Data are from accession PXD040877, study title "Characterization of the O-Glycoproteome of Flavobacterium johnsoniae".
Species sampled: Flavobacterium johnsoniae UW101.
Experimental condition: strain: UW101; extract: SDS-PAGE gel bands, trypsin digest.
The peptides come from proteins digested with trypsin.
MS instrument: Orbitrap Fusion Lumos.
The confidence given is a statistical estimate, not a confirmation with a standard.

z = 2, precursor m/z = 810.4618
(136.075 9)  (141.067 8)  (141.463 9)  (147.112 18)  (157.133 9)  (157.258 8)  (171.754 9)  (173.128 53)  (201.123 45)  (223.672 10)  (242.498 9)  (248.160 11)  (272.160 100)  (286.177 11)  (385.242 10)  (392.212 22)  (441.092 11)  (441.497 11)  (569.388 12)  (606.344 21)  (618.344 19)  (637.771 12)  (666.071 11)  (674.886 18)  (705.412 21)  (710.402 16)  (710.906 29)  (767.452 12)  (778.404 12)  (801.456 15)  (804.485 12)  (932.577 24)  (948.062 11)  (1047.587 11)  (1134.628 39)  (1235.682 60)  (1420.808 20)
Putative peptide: SIALTSDKVVTLSGTK (0.99)
Calculated monoisotopic mass: 1618.9142 Da | Error: -3.1 ppm | Cleavages seen: 11 of 15 | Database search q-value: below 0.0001 | Precursor neutral mass: 1618.909 Da
Matched peaks:
147.112	y1
173.128	a2
201.123	b2
248.160	y2
272.160	b3
286.177	ALT internal
385.242	b4
392.212	y4
606.344	y6
618.344	y12++
674.886	y13++
705.412	y7
710.402	y14++
801.456	parent-H2O++
804.485	y8
932.577	y9
1134.628	y11
1235.682	y12